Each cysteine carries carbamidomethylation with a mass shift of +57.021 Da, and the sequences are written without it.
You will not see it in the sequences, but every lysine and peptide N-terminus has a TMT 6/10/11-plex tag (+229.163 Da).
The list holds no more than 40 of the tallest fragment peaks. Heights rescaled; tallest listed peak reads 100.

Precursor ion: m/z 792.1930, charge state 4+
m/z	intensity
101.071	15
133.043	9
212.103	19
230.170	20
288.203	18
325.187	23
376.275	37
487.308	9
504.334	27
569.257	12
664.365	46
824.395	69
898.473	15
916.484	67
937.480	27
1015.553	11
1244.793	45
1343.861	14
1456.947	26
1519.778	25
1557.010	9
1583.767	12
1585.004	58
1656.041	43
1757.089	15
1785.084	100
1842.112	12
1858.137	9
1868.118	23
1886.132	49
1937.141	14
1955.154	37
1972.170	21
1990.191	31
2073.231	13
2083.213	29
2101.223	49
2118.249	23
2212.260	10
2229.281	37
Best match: AKNKDVLQAETSQQLCCQK
Est. probability: 0.99
Other candidates: none close
Modified residues: only the fixed ones | Calculated mass: 3164.7457 Da | Error: -0.9 ppm | Share of listed intensity explained: 73% | Source protein: Sorting nexin-6 (SNX6, Q9UNH7) | Residues: 332-350 | Neutral mass: 3164.743 Da | Order not fixed by the main ion series: A1-D5, S12-Q13
Explained peaks: 1785.08 b10, 824.40 y4, 1585.00 b8, 2101.22 b13, 1886.13 b11, 664.37 y3, 1244.79 b5, 1656.04 b9, 1955.15 b12-H2O, 376.28 y1, 2229.28 b14, 2083.21 b13-H2O, 504.33 y2, 937.48 y5, 1456.95 b7, 1868.12 b11-H2O, 230.17 intact tag, 101.07 imm. Q, 1757.09 a10, 1343.86 b6, 2073.23 a13, 2212.26 b14-NH3, 1858.14 a11, 133.04 imm. C(cam), 487.31 y2-NH3, 1557.01 a8

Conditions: The material is from Homo sapiens. Experimental condition: material: esophageal biopsy; multiplexed: Barrett's esophagus, paired adjacent normal and non-Barrett's control biopsies. Cleaved with trypsin. Instrument: Q Exactive HF-X. Fragment m/z values are singly charged equivalents where a charge could be assigned, and as recorded otherwise.